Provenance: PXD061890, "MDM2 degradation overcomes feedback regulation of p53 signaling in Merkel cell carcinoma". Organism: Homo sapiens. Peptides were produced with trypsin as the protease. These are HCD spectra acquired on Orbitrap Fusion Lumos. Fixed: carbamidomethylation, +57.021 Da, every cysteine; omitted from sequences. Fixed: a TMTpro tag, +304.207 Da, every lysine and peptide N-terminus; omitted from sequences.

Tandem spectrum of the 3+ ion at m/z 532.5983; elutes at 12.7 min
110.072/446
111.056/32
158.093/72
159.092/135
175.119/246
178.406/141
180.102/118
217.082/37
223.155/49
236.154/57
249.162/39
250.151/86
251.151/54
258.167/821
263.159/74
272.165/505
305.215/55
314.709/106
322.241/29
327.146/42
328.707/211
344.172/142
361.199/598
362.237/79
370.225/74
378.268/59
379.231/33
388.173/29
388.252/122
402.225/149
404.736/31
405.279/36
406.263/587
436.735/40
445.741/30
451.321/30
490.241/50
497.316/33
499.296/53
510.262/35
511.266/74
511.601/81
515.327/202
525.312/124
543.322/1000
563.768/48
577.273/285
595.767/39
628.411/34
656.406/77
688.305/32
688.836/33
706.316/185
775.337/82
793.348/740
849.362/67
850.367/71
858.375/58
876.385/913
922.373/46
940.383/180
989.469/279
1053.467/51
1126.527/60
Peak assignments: 175.119 -> y1+ +R | 361.199 -> y2+ +W | 490.241 -> y3+ +E | 577.273 -> y4+ +S | 706.316 -> y5+ +E | 793.348 -> y6+ +S | 940.383 -> y7+ +M(ox) | 1053.467 -> y8+ +L | 595.767 -> y9++ +H | 406.263 -> b1+ +T | 543.322 -> b2+ +H | 272.165 -> b2++ | 656.406 -> b3+ +L | 328.707 -> b3++ | 402.225 -> b4++ +M(ox) | 445.741 -> b5++ +S | 510.262 -> b6++ +E | 158.093 -> y1-NH3+ | 344.172 -> y2-NH3+ | 688.305 -> y5-H2O+ | 775.337 -> y6-H2O+ | 388.173 -> y6-H2O++ | 876.385 -> y7-CH4SO+ | 922.373 -> y7-H2O+ | 989.469 -> y8-CH4SO+ | 1126.527 -> y9-CH4SO+ | 563.768 -> y9-CH4SO++ | 525.312 -> b2-H2O+ | 263.159 -> b2-H2O++ | 436.735 -> b5-H2O++ | 378.268 -> a1+ | 515.327 -> a2+ | 628.411 -> a3+ | 511.266 -> prec-CH4SO+++ | 217.082 -> int(SE) | 223.155 -> int(HL-CO) | 251.151 -> int(HL) | 110.072 -> imm H | 159.092 -> imm W | 305.215 -> intact tag | 511.601 -> prec-CH4SO+++ isotope
Proposed peptide: THLM(ox)SESEWR
Assignment confidence: 99%
Calculated monoisotopic mass: 1594.7734 Da; Precursor error: -0.2 ppm; Matched intensity: 79%; Bonds covered: 9 of 9; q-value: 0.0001; Taxon: Homo sapiens; Stretches of unproven order: none